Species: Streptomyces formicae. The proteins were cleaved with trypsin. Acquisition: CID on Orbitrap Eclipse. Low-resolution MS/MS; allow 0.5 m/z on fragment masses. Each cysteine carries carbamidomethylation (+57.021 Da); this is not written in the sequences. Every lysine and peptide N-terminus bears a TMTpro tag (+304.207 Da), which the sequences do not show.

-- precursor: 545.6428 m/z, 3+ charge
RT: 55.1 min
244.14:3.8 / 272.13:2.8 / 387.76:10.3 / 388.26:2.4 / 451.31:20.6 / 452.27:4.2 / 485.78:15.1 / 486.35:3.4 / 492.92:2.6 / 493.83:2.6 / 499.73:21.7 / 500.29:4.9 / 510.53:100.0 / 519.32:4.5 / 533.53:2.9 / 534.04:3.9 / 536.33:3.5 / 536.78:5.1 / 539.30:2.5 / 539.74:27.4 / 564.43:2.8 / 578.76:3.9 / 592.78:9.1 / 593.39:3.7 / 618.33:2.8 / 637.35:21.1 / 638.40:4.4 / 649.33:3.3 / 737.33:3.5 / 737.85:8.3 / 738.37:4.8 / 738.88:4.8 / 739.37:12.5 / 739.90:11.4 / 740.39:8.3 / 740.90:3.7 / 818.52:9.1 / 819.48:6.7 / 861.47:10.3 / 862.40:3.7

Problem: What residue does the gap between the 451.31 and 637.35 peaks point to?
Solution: gap=186.04; residue=tryptophan (W); residue mass=186.08

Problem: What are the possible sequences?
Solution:
#1 SVTGPDHWK: very strong

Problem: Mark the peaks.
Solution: 539.74 (precursor-H2O^3+) | 499.73 (b7^2+) | 637.35 (y2) | 451.31 (y1) | 387.76 (y3^2+) | 861.47 (b6) | 592.78 (b8^2+) | 638.40 (y2 M+1) | 452.27 (y1 M+1) | 862.40 (b6 M+1) | 649.33 (b4) | 493.83 (y5^2+)

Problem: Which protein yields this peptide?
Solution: cytochrome-c oxidase (KY5_2136c, A0A291Q6T8), residues 15 to 23.